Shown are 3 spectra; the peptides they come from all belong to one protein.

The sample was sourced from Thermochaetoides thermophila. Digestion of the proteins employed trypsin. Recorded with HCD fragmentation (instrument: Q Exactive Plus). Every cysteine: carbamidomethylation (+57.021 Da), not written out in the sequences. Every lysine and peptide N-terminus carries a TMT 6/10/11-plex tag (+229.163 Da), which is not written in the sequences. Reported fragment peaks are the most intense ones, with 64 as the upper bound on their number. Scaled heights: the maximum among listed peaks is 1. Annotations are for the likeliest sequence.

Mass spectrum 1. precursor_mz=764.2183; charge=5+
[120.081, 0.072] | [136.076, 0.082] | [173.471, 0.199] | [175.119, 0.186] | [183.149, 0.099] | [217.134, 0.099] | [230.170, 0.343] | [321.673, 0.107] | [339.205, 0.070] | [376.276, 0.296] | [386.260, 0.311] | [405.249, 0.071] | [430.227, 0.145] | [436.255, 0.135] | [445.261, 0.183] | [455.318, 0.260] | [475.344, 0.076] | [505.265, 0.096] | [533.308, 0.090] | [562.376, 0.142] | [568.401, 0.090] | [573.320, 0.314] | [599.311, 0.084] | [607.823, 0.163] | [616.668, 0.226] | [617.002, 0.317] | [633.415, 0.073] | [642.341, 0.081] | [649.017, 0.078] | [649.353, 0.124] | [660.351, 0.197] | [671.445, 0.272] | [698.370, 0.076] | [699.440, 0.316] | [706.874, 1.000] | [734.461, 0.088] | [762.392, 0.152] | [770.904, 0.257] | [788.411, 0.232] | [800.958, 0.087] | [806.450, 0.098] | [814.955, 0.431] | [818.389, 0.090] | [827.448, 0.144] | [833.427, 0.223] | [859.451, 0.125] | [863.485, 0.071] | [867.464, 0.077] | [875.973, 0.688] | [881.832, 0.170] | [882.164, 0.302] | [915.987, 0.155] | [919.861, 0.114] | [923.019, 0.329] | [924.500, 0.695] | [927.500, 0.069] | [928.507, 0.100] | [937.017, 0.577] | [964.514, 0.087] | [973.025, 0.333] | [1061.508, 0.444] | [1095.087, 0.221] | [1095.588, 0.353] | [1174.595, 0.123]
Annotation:
m/z 175.119: y1
m/z 833.427: y8
m/z 607.823: y11^2+
m/z 706.874: y13^2+
m/z 770.904: y14^2+
m/z 827.448: y15^2+
m/z 875.973: y16^2+
m/z 924.500: y17^2+
m/z 616.668: y17^3+
m/z 973.025: y18^2+
m/z 649.017: y18^3+
m/z 1095.087: y20^2+
m/z 881.832: y22^3+
m/z 445.261: b2
m/z 573.320: b3
m/z 660.351: b4
m/z 788.411: b5
m/z 859.451: b6
m/z 1061.508: b8
m/z 1174.595: b9
m/z 814.955: b11^2+
m/z 863.485: b12^2+
m/z 937.017: b13^2+
m/z 599.311: y11-NH3^2+
m/z 762.392: y14-NH3^2+
m/z 867.464: y16-NH3^2+
m/z 915.987: y17-NH3^2+
m/z 964.514: y18-NH3^2+
m/z 642.341: b4-H2O
m/z 806.450: b11-NH3^2+
m/z 928.507: b13-NH3^2+
m/z 339.205: PIQ internal
m/z 405.249: PPPI internal
m/z 436.255: PPIQ internal
m/z 455.318: PK internal
m/z 533.308: PPPIQ internal
m/z 568.401: LPK internal
m/z 699.440: PKPF internal
m/z 120.081: imm F
m/z 230.170: cleaved tag
m/z 617.002: y17^3+ iso1
m/z 649.353: y18^3+ iso1
m/z 882.164: y22^3+ iso1
m/z 1095.588: y20^2+ iso1
Proposed peptides:
- SQQSQASDLPKPFPPPIQPTPQRPASNFAAR (prob. 99%)

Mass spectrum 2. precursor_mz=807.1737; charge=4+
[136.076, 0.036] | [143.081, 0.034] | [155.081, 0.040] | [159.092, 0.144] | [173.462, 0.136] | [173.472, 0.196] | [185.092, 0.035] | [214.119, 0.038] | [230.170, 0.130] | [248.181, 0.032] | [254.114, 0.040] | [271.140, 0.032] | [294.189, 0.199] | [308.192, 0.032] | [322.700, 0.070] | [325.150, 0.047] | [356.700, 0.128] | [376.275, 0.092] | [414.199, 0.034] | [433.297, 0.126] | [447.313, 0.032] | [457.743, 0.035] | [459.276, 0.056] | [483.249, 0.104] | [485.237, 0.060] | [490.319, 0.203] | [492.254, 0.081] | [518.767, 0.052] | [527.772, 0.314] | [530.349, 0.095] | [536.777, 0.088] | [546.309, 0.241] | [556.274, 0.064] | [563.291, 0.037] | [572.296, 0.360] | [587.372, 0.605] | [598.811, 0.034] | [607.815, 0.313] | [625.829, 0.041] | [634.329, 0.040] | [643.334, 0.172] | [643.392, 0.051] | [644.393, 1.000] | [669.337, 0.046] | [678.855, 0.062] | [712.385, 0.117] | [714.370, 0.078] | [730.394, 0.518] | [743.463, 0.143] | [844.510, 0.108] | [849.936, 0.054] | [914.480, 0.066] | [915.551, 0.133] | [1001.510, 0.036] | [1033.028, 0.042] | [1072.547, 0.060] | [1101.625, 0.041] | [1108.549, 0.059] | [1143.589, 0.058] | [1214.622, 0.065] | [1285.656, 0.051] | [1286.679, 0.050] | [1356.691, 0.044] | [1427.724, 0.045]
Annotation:
m/z 376.275: y1
m/z 433.297: y2
m/z 490.319: y3
m/z 587.372: y4
m/z 294.189: y4^2+
m/z 644.393: y5
m/z 322.700: y5^2+
m/z 743.463: y6
m/z 844.510: y7
m/z 915.551: y8
m/z 1101.625: y9
m/z 459.276: b3
m/z 546.309: b4
m/z 730.394: b6
m/z 914.480: b8
m/z 1001.510: b9
m/z 1072.547: b10
m/z 1143.589: b11
m/z 1214.622: b12
m/z 1285.656: b13
m/z 1356.691: b14
m/z 1427.724: b15
m/z 712.385: b6-H2O
m/z 143.081: AA internal
m/z 155.081: GP internal
m/z 185.092: SP internal
m/z 214.119: AAA internal
m/z 271.140: AAQ internal
m/z 414.199: PSSAA internal
m/z 485.237: PSSAAA internal
m/z 159.092: imm W
m/z 230.170: cleaved tag
Proposed peptides:
- GTASPSPSSAAAAAAAQANQGGAWATVGPGGK (prob. 99%)

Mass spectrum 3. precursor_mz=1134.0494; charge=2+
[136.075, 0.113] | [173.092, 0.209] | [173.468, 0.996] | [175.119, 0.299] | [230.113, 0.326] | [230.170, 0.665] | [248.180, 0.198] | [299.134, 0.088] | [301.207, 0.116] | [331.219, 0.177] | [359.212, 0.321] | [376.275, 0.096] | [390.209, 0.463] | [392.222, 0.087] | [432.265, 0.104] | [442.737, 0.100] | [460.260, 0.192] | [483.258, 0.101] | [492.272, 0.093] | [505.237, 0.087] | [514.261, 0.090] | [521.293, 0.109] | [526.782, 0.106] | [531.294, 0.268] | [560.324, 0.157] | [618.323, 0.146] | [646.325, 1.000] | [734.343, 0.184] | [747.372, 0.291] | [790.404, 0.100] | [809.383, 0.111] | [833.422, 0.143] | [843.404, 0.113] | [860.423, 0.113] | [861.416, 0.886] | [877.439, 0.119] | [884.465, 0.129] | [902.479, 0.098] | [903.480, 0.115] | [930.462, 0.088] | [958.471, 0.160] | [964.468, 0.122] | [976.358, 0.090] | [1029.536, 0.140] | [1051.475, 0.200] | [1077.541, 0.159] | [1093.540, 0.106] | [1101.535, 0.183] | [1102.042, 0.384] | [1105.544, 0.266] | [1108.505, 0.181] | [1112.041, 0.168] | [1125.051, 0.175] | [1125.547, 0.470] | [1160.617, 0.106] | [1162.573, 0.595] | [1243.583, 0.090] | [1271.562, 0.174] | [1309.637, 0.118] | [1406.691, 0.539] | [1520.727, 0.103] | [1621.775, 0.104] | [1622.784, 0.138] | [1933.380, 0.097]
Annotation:
m/z 175.119: y1
m/z 618.323: y6
m/z 790.404: y8
m/z 877.439: y9
m/z 964.468: y10
m/z 1162.573: y12
m/z 1309.637: y13
m/z 1406.691: y14
m/z 1520.727: y15
m/z 1621.775: y16
m/z 359.212: b1
m/z 460.260: b2
m/z 531.294: b3
m/z 646.325: b4
m/z 747.372: b5
m/z 861.416: b6
m/z 958.471: b7
m/z 1105.544: b8
m/z 514.261: y5-NH3
m/z 843.404: b6-H2O
m/z 331.219: a1
m/z 432.265: a2
m/z 833.422: a6
m/z 1077.541: a8
m/z 1125.051: precursor-H2O^2+
m/z 1125.547: precursor-NH3^2+
m/z 173.092: TA internal
m/z 230.170: cleaved tag
m/z 1622.784: y16 iso1
Proposed peptides:
- ETADTNPFPTSSTASPTASR (prob. 99%)

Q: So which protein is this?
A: GYF domain-containing protein (CTHT_0064880, G0SG34, Chaetomium thermophilum).